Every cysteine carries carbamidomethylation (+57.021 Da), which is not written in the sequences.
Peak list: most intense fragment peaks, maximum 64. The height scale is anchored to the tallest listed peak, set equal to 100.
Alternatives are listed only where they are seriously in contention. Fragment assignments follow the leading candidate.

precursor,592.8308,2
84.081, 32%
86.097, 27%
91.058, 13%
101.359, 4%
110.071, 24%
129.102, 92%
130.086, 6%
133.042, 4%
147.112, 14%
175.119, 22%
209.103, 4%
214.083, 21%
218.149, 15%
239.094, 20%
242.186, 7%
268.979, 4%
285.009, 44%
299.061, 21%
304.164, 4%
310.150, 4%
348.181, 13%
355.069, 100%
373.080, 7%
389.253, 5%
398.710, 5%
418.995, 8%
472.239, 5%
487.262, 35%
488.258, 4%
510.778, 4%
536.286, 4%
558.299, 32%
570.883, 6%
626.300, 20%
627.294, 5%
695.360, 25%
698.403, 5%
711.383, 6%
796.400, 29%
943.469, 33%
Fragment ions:
175.119: y1
487.262: y4
558.299: y5
695.360: y6
348.181: y6++
796.400: y7
398.710: y7++
943.469: y8
472.239: y8++
536.286: y9++
242.186: b2
389.253: b3
698.403: b6
310.150: int(THA)
84.081: imm(K-NH3)
86.097: imm(L/I)
110.071: imm(H)
Best hit: LKFTHAPQSR [99%]
Mods: none; Monoisotopic mass: 1183.6462 Da; Precursor mass error: +0.7 ppm; Protein match: Uncharacterized protein (DPMN_121837, A0A9D4GQT9); Residues: 890-899; Species: Dreissena polymorpha; Neutral mass: 1183.647 Da

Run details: organism=Dreissena polymorpha. enzyme=trypsin. The experiment used Q Exactive as its mass spectrometer.